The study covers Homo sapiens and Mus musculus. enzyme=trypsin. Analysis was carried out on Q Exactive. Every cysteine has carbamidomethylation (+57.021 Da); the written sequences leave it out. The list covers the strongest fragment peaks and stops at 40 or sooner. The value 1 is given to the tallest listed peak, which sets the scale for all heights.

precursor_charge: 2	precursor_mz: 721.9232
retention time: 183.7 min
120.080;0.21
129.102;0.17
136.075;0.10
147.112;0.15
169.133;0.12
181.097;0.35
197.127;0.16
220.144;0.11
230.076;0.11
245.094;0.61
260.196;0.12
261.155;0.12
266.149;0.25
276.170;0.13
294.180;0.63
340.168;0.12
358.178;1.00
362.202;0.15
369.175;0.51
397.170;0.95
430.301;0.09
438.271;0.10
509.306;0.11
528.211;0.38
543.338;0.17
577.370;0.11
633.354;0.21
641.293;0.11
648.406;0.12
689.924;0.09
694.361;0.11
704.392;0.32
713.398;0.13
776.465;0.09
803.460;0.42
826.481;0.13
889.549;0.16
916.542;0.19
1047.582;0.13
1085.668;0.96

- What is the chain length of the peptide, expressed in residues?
  13 residues long.

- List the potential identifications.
  M(+15.99)PIPVIQAFGILK (high)

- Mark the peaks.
  147.112 -> y1; 260.196 -> y2; 430.301 -> y4; 577.370 -> y5; 648.406 -> y6; 776.465 -> y7; 889.549 -> y8; 1085.668 -> y10; 543.338 -> y10^2; 245.094 -> b2; 358.178 -> b3; 129.102 -> y1-18; 181.097 -> b2-64; 294.180 -> b3-64; 340.168 -> b3-18; 689.924 -> precursor-64^2; 438.271 -> internal PVIQ; 509.306 -> internal PVIQA; 120.080 -> immonium F